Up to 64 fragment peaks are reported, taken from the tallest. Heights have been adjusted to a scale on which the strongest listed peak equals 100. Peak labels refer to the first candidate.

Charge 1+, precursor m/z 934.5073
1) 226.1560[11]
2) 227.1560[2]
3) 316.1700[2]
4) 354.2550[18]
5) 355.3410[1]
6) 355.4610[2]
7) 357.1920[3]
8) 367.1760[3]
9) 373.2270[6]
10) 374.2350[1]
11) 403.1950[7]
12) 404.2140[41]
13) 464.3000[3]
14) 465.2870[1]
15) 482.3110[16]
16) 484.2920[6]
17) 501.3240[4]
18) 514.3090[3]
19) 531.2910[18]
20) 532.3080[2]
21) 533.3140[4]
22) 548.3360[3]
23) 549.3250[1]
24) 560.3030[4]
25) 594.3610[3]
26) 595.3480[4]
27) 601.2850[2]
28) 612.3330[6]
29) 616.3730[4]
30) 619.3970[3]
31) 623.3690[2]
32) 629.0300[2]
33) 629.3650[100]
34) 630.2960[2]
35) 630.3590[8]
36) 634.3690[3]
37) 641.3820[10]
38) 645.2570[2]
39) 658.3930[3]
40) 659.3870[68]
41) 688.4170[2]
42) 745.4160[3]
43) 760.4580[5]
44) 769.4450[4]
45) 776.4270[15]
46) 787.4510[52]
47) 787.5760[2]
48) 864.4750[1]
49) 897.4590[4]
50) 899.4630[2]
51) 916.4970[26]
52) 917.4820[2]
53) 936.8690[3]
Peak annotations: 404.2140: y3, 532.3080: y4, 629.3650: y5, 776.4270: y6, 403.1950: b4, 531.2910: b5, 659.3870: b6, 787.4510: b7, 612.3330: y5-NH3, 641.3820: b6-H2O, 769.4450: b7-H2O, 916.4970: p-H2O, 917.4820: p-NH3, 226.1560: internal-PK, 354.2550: internal-PKK, 373.2270: internal-FPK, 482.3110: internal-PKKQ, 501.3240: internal-FPKK, 227.1560: internal-PK isotope, 374.2350: internal-FPK isotope, 630.3590: y5 isotope
Matches: {"ASFPKKQE": "99%"}
Precursor mass error: +8.6 ppm; Explained intensity: 83%; Protein: Cytochrome c oxidase subunit 7A2, mitochondrial (COX7A2, P14406); Location: 76-83; Species: Homo sapiens; Residues whose order the peaks leave open: A1-S2

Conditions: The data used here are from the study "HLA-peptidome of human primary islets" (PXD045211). The specimen is from Homo sapiens. Conditions of this sample: material: pancreatic islets; clinical group: non-diabetic donor; treatment: none (untreated); extract: HLA class I-bound peptides (W6/32 immunoprecipitation). The peptides were analyzed without enzymatic digestion. Spectrometer: timsTOF SCP.